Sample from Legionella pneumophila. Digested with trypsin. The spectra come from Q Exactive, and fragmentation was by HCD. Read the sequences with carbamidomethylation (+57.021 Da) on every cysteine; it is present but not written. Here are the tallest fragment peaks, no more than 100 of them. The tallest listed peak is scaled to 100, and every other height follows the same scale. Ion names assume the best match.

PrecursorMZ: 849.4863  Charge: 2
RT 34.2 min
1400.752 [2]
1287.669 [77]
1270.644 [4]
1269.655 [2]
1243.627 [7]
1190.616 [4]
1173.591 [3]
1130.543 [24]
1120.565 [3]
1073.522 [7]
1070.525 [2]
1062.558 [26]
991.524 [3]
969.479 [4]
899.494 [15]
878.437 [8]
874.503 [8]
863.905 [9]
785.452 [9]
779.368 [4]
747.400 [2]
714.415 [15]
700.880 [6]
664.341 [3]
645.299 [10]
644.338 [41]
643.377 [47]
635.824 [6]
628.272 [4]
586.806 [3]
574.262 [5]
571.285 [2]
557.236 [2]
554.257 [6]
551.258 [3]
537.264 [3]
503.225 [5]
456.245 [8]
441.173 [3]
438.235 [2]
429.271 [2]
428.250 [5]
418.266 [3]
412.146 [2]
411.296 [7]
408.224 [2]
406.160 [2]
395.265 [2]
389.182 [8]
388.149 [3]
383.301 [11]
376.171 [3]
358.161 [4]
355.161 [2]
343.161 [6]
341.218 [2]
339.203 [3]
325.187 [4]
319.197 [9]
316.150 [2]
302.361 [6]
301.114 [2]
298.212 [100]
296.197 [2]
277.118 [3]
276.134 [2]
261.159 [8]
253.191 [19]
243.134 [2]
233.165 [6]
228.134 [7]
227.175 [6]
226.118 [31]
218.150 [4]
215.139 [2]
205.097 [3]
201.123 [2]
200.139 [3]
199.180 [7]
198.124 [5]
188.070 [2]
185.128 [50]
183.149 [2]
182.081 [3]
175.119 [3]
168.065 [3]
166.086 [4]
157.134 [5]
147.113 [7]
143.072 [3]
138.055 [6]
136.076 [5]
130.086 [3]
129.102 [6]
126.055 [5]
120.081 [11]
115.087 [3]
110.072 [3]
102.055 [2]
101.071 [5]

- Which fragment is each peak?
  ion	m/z
b3	298.212
y12	1287.669
b2	185.128
y6	643.377
y12^2	644.338
internal-PQ	226.118
y10	1062.558
y7	714.415
y9	899.494
a4	383.301
internal-PQYNAA	645.299
y3	319.197
y8	785.452
internal-PQY	389.182
b4	411.296
y1	147.113
internal-LL-CO	199.180
internal-QV	228.134
internal-LL	227.175
y13^2	700.880
y12-NH3^2	635.824
y1-H2O	129.102
internal-PQYNA	574.262
Imm-Q	101.071
internal-PQYN	503.225
a2	157.134
internal-PQ-CO	198.124
Imm-Y	136.076
internal-PQV	325.187
y11	1190.616
y2	218.150
y12-NH3	1270.644
y2-H2O	200.139
y4	418.266
internal-LPQ	339.203
y1-NH3	130.086
y11-H2O^2	586.806
y11-NH3	1173.591
y2-NH3	201.123
y13	1400.752
internal-ALLP	395.265
y12-H2O	1269.655

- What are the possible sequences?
  LALLPQYNAAPQVTAK
Confidence: 99%

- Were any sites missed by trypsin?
  Count: 0.

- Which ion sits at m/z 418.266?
  The signal at m/z 418.266 is annotated y4: the last 4 residues (VTAK), charge 1+.